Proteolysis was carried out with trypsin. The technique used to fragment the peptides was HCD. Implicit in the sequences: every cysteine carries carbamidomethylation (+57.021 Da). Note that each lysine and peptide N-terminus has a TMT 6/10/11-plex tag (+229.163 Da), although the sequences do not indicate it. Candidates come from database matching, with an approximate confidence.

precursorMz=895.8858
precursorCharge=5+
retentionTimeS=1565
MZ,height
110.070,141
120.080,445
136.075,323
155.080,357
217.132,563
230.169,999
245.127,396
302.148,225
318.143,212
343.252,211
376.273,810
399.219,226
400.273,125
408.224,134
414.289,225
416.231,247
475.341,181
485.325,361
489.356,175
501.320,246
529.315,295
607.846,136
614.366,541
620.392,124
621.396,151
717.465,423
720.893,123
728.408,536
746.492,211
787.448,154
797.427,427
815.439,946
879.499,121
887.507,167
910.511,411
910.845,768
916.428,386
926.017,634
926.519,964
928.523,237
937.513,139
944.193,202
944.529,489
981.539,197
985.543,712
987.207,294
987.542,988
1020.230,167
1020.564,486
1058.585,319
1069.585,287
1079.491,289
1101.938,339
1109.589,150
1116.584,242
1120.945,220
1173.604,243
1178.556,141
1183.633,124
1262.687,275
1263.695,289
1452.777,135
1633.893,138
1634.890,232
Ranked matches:
1. IAAENSIGMGPFVETPNALVIRDPITVPERPEDLEVK (0.99)
Elemental formula: C194[13C]8H330N48[15N]2O61S
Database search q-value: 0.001
Neutral mass: 4474.393 Da
Ions assigned: immonium F = 120.080; int GP = 155.080; int PF-CO = 217.132; whole tag = 230.169; int PF = 245.127; int GPF = 302.148; b1 = 343.252; y1 = 376.273; b2 = 414.289; y2 = 475.341; b3 = 485.325; y8^2 = 607.846; b4 = 614.366; y4 = 717.465; y10^2 = 720.893; b5 = 728.408; a6 = 787.448; b6-H2O = 797.427; b6 = 815.439; y22^3 = 910.511; y22^3 iso1 = 910.845; y14^2 = 926.017; y14^2 iso1 = 926.519; b7 = 928.523; y23^3 = 944.193; y23^3 iso1 = 944.529; b8 = 985.543; y24^3 = 987.207; y24^3 iso1 = 987.542; y25^3 = 1020.230; y25^3 iso1 = 1020.564; y7 = 1058.585; b9 = 1116.584; b10 = 1173.604